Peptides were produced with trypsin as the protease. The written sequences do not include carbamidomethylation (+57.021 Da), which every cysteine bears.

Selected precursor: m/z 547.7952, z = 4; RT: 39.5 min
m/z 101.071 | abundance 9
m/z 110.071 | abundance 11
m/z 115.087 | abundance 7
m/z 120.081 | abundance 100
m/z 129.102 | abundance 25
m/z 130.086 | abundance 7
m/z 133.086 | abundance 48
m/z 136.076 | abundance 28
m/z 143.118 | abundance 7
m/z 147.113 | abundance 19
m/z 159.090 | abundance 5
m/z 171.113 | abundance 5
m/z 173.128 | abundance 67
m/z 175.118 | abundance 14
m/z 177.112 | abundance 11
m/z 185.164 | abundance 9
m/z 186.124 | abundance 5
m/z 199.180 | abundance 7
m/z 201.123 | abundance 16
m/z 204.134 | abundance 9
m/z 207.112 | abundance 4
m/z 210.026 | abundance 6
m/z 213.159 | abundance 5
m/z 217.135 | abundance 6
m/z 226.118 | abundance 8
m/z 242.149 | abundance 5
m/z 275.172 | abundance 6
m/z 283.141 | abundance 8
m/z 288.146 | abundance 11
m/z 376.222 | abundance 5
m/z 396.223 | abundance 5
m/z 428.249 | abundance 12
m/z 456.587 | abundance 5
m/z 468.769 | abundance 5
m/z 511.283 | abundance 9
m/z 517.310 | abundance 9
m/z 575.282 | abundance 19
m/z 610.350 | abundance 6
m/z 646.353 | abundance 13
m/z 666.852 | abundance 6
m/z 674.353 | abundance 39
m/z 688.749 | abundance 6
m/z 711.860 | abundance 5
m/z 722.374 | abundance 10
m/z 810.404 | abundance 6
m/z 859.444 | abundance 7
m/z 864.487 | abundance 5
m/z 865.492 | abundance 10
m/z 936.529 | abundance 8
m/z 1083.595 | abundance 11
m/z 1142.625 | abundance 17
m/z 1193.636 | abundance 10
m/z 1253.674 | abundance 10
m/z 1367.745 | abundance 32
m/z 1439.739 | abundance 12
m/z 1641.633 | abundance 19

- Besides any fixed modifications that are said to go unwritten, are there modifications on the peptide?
  Yes. Modification(s): oxidation on M5.

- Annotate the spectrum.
  immonium Q = 101.07, immonium H = 110.07, immonium F = 120.08, y(1)-18 = 129.10, y(1)-17 = 130.09, internal GL-28 = 143.12, y(1) = 147.11, internal GL = 171.11, b(2) = 186.12, y(2) = 204.13, internal PQ = 226.12, y(3) = 275.17, internal PQG = 283.14, b(5)^2 = 288.15, y(4) = 376.22, internal PQGL = 396.22, b(4) = 428.25, y(13)^3 = 456.59, b(5)-64 = 511.28, b(5) = 575.28, b(6) = 674.35, y(7) = 722.37, y(8) = 859.44, y(11) = 1142.63, y(12)-17 = 1253.67, y(13) = 1367.75

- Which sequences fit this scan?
  KGELM[Oxidation]VFPQGLLHFQATAGK
Est. probability: 99%
Also possible: none

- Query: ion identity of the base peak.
  At m/z 120.081: immonium F, corresponding to the immonium ion of phenylalanine.

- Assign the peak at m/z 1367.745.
  It is y(13) at m/z 1367.745: the last 13 residues (PQGLLHFQATAGK), charge 1+.

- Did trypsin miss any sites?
  1 skipped, after K1.